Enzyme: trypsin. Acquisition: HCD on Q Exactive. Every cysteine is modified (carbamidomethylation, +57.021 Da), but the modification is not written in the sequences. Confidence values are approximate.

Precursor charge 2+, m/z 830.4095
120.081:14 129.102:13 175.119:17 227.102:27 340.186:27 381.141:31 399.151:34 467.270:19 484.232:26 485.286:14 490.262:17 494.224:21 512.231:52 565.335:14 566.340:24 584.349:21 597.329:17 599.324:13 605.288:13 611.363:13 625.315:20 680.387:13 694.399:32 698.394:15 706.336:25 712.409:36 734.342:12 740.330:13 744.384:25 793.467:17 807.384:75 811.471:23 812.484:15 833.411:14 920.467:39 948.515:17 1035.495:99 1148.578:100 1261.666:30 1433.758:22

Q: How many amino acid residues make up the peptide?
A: The peptide has 15 residues.

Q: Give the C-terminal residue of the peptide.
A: Lysine, written K.

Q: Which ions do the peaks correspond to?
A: 490.262 -> y4, 605.288 -> y5 +D, 706.336 -> y6 +T, 807.384 -> y7 +T, 920.467 -> y8 +I, 1035.495 -> y9 +D, 1148.578 -> y10 +L, 1261.666 -> y11 +L, 744.384 -> y13++ +PE, 399.151 -> b4, 512.231 -> b5 +L, 625.315 -> b6 +L, 129.102 -> y1-H2O, 381.141 -> b4-H2O, 494.224 -> b5-H2O, 227.102 -> PE internal, 340.186 -> PEL internal

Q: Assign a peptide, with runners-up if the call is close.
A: N[Deamidated]GPELLDITTDNTQK [very strong, 98%]

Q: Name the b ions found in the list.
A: b4, b5 and b6.

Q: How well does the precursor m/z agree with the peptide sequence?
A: theoretical_mz=830.4072; error=+2.7 ppm.

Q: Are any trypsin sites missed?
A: It has none.

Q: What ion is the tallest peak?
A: m/z: 1148.578 | Ion: y10 | Description: the last 10 residues (LDITTDNTQK), charge 1+